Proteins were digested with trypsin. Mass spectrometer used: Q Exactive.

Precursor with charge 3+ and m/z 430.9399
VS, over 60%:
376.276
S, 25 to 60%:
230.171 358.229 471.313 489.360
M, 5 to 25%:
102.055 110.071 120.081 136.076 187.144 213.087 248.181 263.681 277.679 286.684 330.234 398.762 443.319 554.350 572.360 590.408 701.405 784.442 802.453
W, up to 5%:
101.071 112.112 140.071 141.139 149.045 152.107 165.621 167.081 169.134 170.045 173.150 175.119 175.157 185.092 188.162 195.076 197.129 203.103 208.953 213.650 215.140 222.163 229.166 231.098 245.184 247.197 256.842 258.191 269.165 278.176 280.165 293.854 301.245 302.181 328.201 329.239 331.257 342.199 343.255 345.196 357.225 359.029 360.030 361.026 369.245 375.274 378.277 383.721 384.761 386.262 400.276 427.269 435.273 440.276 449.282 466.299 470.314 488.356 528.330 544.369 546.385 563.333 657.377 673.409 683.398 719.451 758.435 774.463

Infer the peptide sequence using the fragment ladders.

The precursor has m/z 430.9399 and charge 3+, which gives a neutral mass of 1289.798 Da.

y series, C-terminal residue first, counted from water plus a proton (19.018):
y1 376.276: +357.258 = K(+229.16)
y2 489.360: +113.084 = L/I
y3 590.408: +101.048 = T
y4 719.451: +129.043 = E
Subtracting the last y ion from MH+: 571.35 = a gap that fits R + W, after taking off the terminal +229.16 (order open)

b ladder, read from the N-terminal end, beginning with a proton (1.007):
b1 358.229: +357.222 = Q with the terminal +229.16
b2 471.313: +113.084 = L/I
b3 572.360: +101.047 = T
b4 701.405: +129.045 = E
b5 802.453: +101.048 = T
Whole peptide (MH+, less water) minus the last b ion: 470.34 = a gap that fits K(+229.16) + L/I (order open)

Sequence matched: [TMT6plex]-QLTETIK[TMT6plex] (theoretical mass 1289.796 Da). These steps cannot tell L from I.

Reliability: very strong, 99%
Fragment annotation: y1 = 376.28; y2 = 489.36; y2++ = 245.18; y3 = 590.41; y4 = 719.45; b1 = 358.23; b2 = 471.31; b3 = 572.36; b4 = 701.41; b5 = 802.45; b3-H2O = 554.35; b4-H2O = 683.40; b5-H2O = 784.44; a1 = 330.23; a2 = 443.32; a3 = 544.37; a4 = 673.41; internal LT-CO = 187.14; internal LT-H2O = 197.13; internal TE-CO = 203.10; internal TE-H2O = 213.09; internal LT = 215.14; internal TE = 231.10; Imm-Q = 101.07; Imm-E = 102.06; whole tag = 230.17